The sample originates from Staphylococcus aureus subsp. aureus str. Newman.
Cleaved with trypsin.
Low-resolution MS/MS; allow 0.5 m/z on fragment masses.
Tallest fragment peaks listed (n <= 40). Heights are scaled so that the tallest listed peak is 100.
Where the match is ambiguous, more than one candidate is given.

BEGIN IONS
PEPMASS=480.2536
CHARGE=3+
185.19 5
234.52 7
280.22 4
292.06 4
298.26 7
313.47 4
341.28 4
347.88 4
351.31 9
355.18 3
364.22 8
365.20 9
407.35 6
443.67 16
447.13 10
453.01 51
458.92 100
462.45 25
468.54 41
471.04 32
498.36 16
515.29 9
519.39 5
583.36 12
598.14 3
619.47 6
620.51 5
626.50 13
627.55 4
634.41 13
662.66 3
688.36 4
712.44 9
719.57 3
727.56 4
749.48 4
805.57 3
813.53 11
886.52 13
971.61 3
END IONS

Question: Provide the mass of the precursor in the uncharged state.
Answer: Taking the proton mass 1.00728 off the m/z and then multiplying by 3 gives 1437.739 Da.

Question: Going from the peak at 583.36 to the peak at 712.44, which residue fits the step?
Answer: The gap amounts to 129.08; the matching residue is glutamate (E) at residue mass 129.04.

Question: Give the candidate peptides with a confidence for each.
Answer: R(+10.01)LAFQTEDM(+15.99)K(+8.01)R(+10.01) [0.99]

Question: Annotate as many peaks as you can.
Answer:
ion	m/z
y3	468.54
y7^2+	471.04
y7-H2O^2+	462.45
b4	498.36
b5	626.50
y4	583.36
y6	813.53
y5	712.44
b3	351.31
y6^2+	407.35
y1	185.19
b5 isotope	627.55
y5-H2O^2+	347.88
b2	280.22
b6	727.56
b8	971.61

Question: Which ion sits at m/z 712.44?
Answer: The peak at m/z 712.44 is the ion y5, which here means the last 5 residues (EDMKR), charge 1+.

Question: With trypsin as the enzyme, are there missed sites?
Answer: None were missed.

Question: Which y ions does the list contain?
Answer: y1, y3, y4, y5, y6 and y7.